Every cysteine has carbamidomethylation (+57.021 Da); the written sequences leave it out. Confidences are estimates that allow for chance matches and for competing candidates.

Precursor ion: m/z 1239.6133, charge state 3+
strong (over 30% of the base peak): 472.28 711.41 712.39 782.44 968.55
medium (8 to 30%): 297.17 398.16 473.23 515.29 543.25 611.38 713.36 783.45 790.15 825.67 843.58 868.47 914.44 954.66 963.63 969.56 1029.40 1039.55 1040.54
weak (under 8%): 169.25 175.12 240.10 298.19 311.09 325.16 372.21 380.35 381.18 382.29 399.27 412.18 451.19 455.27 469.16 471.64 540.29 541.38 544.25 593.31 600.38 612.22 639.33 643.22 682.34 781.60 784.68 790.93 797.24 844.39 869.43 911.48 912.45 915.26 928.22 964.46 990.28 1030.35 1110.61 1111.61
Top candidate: [+42.0106]-SDNRQSLADLGATLNQQAAAAPAQTAAAGEAPAAPAER (prob. 0.99)
Bonds covered: 17 of 37
Order not shown by the fragments: S1-R4, S6-A8, L10-G11, A12-A18, P22-A26, P32-A33, P35-E37
What each peak is: 175.12 y1 | 455.27 y4-NH3 | 472.28 y4 | 473.23 y4 iso1 | 515.29 b4 | 543.25 y5 | 544.25 y5 iso1 | 600.38 b11(2+) | 643.22 b5 | 711.41 y7 | 712.39 y7 iso1 | 782.44 y8 | 783.45 y8 iso1 | 790.15 y17(2+) | 825.67 y18(2+) | 911.48 y9 | 914.44 b8 | 915.26 b8 iso1 | 954.66 b18-H2O(2+) | 963.63 b18(2+) | 968.55 y10 | 969.56 y10 iso1 | 1029.40 b9 | 1030.35 b9 iso1 | 1039.55 y11 | 1040.54 y11 iso1 | 1110.61 y12 | 1111.61 y12 iso1

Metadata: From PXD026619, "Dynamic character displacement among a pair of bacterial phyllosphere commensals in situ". Organisms in this study: Rhizobium sp. Leaf68 and Sphingomonas sp. Leaf257. Two leaf commensal bacteria, Sphingomonas Leaf257 and Rhizobium Leaf68, were recovered from Arabidopsis phyllosphere after mono- or co-colonization and their proteomes compared. Growth on agar served as a reference to in planta conditions. The aim was to test whether co-occurrence shifts proteome allocation. The digest was prepared with trypsin. Fragment spectra were generated by HCD and measured on Orbitrap Fusion. Fragment m/z values are accurate only to about 0.5.